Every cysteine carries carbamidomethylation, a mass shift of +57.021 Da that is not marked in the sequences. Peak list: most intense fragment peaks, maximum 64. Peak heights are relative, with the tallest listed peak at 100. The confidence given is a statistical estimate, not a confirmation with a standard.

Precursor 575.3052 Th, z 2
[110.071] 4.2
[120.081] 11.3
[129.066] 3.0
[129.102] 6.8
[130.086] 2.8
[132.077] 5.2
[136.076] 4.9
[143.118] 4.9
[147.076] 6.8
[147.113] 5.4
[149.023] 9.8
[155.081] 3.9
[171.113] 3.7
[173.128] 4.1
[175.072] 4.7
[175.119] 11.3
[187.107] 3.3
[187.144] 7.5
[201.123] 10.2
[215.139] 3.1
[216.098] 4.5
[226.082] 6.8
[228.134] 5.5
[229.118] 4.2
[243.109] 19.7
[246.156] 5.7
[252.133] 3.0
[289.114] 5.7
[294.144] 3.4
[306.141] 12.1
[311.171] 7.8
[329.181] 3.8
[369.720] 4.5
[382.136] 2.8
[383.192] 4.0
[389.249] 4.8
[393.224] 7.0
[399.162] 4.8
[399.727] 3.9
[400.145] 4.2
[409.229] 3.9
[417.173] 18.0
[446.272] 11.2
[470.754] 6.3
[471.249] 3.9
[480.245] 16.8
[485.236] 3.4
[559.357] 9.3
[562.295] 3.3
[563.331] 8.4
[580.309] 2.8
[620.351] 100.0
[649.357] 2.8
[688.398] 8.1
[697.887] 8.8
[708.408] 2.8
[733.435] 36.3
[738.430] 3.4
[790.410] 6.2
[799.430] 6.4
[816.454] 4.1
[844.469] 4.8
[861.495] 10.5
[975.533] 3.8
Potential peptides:
* SSNQIGGLFAR - 0.99
Formula: C49H80N16O16; Calculated monoisotopic mass: 1148.5938 Da; Mass error: +1.8 ppm; Explained intensity: 53%; Cleavages seen: 8 of 10; Protein match: Translation elongation factor EF-1 gamma (A0A0F7SRQ0); Protein positions: 320-330; Taxon: Phaffia rhodozyma; Observed mass: 1148.596 Da
What each peak is:
y1	175.119
y2	246.156
y3	393.224
y5	563.331
y6	620.351
y7	733.435
y8	861.495
y9	975.533
b2	175.072
b3	289.114
b4	417.173
y8-NH3	844.469
b4-H2O	399.162
b4-NH3	400.145
a2	147.076
internal-IG-CO	143.118
internal-IG	171.113
internal-IGG	228.134
internal-NQ	243.109
F immonium	120.081

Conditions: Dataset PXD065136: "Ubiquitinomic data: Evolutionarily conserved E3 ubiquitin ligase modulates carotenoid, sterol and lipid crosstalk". The sample under study is from Phaffia rhodozyma. Sample details: strain: CBS 6938; material: cells; time: 12 h culture; extract: K-ε-GG ubiquitin remnant peptide enrichment. For digestion, trypsin was used. Mass spectrometer: Q Exactive HF-X. Fragmentation method: HCD.